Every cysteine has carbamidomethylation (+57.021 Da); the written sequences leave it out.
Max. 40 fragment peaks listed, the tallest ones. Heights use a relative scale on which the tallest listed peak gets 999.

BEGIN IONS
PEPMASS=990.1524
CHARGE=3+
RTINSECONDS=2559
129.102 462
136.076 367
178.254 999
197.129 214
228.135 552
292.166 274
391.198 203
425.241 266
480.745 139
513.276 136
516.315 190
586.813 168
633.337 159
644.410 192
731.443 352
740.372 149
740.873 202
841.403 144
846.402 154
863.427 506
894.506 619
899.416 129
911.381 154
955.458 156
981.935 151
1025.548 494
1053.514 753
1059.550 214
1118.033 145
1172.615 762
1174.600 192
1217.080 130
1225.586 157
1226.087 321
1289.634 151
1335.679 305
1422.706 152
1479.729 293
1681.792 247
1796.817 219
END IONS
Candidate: LNYKNTEPVLDSDGSYFMYSKLRVE - high, 99%
Mods: none; Calculated mass: 2967.4324 Da; Precursor error: +1.0 ppm; Share of listed intensity explained: 72%; Bond coverage: 17 of 24; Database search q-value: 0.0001; Neutral mass: 2967.435 Da; Order not shown by the fragments: L1-N2, L10-D11, S12-D13, Y16-F17, L22-E25
Fragment ions: {"Imm-Y": 136.08, "internal-PV": 197.13, "b2": 228.14, "internal-YK": 292.17, "b3": 391.20, "internal-PVLD": 425.24, "b8++": 480.75, "y8++": 513.28, "y4": 516.32, "b5": 633.34, "y5": 644.41, "y6": 731.44, "y12++": 740.37, "y12++ 13C": 740.87, "y14++": 841.40, "b7-NH3": 846.40, "b7": 863.43, "y7": 894.51, "y16++": 955.46, "y8": 1025.55, "y18++": 1053.51, "b9": 1059.55, "y19++": 1118.03, "y21-NH3++": 1217.08, "y21++": 1225.59, "y21++ 13C": 1226.09, "y22++": 1289.63, "y10": 1335.68, "y11": 1422.71, "y12": 1479.73, "y14": 1681.79}

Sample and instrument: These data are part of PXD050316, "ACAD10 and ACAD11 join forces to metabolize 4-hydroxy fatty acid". Sample organism: Homo sapiens. Recorded for this sample: material: cell lysate affinity pull-down; extract: anti-HA pull-down. Protein digestion was performed with Glu-C. Spectra were recorded on Orbitrap Fusion Lumos using HCD fragmentation.